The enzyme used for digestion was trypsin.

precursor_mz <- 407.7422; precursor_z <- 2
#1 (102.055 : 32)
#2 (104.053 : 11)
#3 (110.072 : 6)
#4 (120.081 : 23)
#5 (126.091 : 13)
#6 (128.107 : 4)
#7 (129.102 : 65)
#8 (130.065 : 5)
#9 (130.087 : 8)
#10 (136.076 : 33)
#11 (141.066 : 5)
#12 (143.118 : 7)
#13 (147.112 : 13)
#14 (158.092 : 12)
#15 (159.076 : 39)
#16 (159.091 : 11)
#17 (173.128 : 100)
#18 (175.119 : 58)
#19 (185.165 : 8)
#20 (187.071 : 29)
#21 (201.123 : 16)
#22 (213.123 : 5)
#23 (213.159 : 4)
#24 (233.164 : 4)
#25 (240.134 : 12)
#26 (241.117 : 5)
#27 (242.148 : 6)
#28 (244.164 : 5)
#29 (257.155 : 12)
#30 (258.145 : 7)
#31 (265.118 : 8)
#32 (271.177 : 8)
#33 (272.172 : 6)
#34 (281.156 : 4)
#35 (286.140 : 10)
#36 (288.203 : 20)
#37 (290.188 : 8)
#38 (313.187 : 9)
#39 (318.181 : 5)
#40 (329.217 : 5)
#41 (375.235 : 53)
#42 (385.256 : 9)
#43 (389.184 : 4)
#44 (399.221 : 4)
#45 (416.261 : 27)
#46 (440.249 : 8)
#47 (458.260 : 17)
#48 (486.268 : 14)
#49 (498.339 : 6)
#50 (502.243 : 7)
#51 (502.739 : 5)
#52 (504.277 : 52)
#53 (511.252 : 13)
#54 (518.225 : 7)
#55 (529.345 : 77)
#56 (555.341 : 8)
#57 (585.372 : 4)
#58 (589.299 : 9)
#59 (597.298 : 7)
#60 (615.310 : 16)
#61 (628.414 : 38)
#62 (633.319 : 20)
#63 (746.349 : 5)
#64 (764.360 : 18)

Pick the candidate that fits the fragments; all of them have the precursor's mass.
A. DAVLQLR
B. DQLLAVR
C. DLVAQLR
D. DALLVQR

The answer is A. Matched b and y fragment ions: 8 for A, 1 for B, 4 for C and 3 for D.

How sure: 0.98
Marked peaks: 158.092 -> y1-NH3, 159.076 -> a2, 175.119 -> y1, 187.071 -> b2, 258.145 -> a3, 271.177 -> y2-NH3, 286.140 -> b3, 288.203 -> y2, 399.221 -> b4, 416.261 -> y3, 529.345 -> y4, 628.414 -> y5
Looks chimeric with: SLKEMEESIR (3+), giving 201.123 -> b2, 329.217 -> b3, 375.235 -> y3, 458.260 -> b4, 504.277 -> y4, 589.299 -> b5, 633.319 -> y5, 764.360 -> y6